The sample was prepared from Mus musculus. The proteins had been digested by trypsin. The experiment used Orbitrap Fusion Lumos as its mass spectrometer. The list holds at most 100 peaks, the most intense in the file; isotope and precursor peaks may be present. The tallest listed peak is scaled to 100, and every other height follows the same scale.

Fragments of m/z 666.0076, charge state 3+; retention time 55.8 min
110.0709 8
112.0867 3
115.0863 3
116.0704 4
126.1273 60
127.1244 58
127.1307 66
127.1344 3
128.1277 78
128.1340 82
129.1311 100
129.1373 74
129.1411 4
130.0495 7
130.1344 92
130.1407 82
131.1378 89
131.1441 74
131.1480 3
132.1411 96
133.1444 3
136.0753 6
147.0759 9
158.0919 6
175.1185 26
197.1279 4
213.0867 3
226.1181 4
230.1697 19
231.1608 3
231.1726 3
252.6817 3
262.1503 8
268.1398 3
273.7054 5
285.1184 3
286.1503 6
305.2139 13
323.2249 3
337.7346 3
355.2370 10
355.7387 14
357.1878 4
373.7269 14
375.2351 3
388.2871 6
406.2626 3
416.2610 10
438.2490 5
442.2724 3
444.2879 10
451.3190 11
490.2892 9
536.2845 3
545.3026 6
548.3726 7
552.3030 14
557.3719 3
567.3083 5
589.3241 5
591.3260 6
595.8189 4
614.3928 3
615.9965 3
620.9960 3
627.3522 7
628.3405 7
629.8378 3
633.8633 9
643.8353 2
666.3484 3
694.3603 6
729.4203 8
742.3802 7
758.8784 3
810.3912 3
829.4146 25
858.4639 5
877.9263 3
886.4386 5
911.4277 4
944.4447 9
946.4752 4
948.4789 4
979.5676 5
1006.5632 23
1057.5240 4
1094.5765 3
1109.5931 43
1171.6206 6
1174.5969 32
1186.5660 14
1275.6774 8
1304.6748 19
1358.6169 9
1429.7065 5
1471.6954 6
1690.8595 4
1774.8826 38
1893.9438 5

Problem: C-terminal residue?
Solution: Arginine, R.

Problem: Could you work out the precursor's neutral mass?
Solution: 1995.001 Da = 3 × (m/z − 1.00728).

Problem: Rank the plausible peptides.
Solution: [+304.2071]-RIGDELDSNM[+15.9949]ELQR (confidence 0.99)

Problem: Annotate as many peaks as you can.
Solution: 175.12 (y1), 416.26 (y3), 545.30 (y4), 231.16 (b1^2+), 373.73 (b4^2+), 438.25 (b5^2+), 552.30 (b7^2+), 595.82 (b8^2+), 1304.67 (b9), 158.09 (y1-NH3), 286.15 (y2-NH3), 628.34 (y5-CH4SO), 742.38 (y6-CH4SO), 829.41 (y7-CH4SO), 944.44 (y8-CH4SO), 1057.52 (y9-CH4SO), 1186.57 (y10-CH4SO), 1358.62 (y12-CH4SO), 1471.70 (y13-CH4SO), 557.37 (b2-NH3), 614.39 (b3-NH3), 729.42 (b4-NH3), 858.46 (b5-NH3), 643.84 (b9-H2O^2+), 112.09 (imm. R-NH3), 305.21 (tag ion), 126.13 (tag reporter), 127.12 (tag reporter), 127.13 (tag reporter), 127.13 (tag reporter), 128.13 (tag reporter), 128.13 (tag reporter), 129.13 (tag reporter), 129.14 (tag reporter), 129.14 (tag reporter), 130.13 (tag reporter), 130.14 (tag reporter), 131.14 (tag reporter), 131.14 (tag reporter), 131.15 (tag reporter), 132.14 (tag reporter), 133.14 (tag reporter)

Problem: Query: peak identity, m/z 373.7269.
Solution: m/z 373.7269 = b4^2+; the first 4 residues (RIGD), charge 2+.

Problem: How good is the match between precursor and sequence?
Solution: The expected m/z is 666.0078, making the error -0.3 ppm.